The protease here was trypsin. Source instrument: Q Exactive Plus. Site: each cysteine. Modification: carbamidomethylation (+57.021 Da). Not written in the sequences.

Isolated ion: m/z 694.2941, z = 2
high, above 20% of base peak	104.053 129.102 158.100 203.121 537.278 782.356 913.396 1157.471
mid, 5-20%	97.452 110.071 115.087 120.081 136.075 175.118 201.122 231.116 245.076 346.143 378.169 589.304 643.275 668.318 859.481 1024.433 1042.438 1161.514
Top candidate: MVDEMNMSFQR (confidence 0.99)
Precursor mass error: +0.4 ppm; Share of listed intensity explained: 72%; Bonds covered: 7 of 10; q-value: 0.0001; Observed mass: 1386.574 Da; Order taken from the database: M1-V2, S8-Q10
Peak assignments:
m/z 104.053: imm M
m/z 120.081: imm F
m/z 175.118: y1
m/z 203.121: a2
m/z 231.116: b2
m/z 245.076: internal DE
m/z 346.143: b3
m/z 537.278: y4
m/z 668.318: y5
m/z 782.356: y6
m/z 913.396: y7
m/z 1024.433: y8-H2O
m/z 1042.438: y8
m/z 1157.471: y9